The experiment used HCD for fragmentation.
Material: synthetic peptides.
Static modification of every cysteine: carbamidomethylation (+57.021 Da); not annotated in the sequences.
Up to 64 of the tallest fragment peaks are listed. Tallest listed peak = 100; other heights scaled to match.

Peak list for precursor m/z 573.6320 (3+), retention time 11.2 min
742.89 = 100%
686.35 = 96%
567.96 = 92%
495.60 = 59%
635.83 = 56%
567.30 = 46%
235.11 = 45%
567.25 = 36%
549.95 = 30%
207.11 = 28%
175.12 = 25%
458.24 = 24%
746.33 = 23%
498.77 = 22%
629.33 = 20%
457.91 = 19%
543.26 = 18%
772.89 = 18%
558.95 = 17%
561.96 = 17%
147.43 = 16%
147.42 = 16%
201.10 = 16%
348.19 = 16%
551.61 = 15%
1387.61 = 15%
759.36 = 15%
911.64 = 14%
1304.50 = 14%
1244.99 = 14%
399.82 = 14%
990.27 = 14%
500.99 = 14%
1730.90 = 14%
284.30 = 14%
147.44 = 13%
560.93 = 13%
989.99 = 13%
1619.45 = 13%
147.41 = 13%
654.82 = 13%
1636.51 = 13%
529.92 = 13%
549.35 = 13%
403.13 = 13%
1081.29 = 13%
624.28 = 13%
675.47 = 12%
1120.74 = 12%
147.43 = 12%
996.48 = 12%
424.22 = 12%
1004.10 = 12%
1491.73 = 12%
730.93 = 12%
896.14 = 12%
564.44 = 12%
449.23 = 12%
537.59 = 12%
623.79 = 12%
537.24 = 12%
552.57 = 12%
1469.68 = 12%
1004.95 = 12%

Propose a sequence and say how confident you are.
AYLTHHQRIHTGER
ID confidence: confident, 99%

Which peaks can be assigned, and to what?
175.12 → y1
207.11 → a2
235.11 → b2
348.19 → b3
457.91 → y11+++
458.24 → y11+++ M+1
495.60 → y12+++
498.77 → y8++
549.95 → y13+++
567.30 → y9++
629.33 → b10++
635.83 → y10++
686.35 → y11++
742.89 → y12++
772.89 → b13++